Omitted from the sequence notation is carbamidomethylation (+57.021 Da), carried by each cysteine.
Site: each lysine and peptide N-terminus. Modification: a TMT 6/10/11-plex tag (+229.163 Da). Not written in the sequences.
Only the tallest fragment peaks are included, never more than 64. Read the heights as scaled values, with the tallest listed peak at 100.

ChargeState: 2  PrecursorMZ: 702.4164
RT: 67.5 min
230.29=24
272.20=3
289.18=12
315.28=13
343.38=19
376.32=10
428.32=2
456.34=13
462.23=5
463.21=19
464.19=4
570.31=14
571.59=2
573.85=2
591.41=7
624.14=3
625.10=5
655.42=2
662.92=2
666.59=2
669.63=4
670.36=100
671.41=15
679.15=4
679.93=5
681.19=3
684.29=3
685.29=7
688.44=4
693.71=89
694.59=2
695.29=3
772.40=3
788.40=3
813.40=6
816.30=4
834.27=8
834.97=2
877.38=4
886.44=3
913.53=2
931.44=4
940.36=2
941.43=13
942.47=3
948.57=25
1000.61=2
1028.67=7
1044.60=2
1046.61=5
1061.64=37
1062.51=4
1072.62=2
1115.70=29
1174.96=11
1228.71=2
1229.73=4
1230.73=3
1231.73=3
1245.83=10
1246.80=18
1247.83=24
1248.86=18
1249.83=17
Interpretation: ILNENQSK
Probability: 0.99
Elemental formula: C55[13C]8H108N14[15N]2O19
Error: -0.2 ppm
Matched intensity: 44%
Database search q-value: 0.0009
Protein's organism: Paratrimastix pyriformis
Residues whose order the peaks leave open: E4-N5
What each peak is: a1 (315.28), b1 (343.38), y1 (376.32), a2 (428.32), b2 (456.34), y2 (463.21), y2 13C (464.19), b3 (570.31), y3 (591.41), y4-NH3 (688.44), prec-H2O++ (693.71), b5 (813.40), y6-NH3 (931.44), b6 (941.43), b6 13C (942.47), y6 (948.57), a7 (1000.61), b7 (1028.67), y7-NH3 (1044.60), y7 (1061.64), y7 13C (1062.51)

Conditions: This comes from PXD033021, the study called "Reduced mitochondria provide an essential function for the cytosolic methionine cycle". Sample from Paratrimastix pyriformis. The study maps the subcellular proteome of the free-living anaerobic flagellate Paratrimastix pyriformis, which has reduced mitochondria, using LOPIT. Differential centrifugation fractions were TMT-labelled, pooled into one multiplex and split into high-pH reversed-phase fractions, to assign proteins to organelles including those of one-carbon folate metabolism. Sample conditions: material: cells; tmt channels: differential centrifugation subcellular fractions (LOPIT). The proteins were cleaved with trypsin. Fragmentation was carried out by CID, with Orbitrap Fusion as the instrument. Fragments were measured at unit resolution, so match them within 0.5 m/z.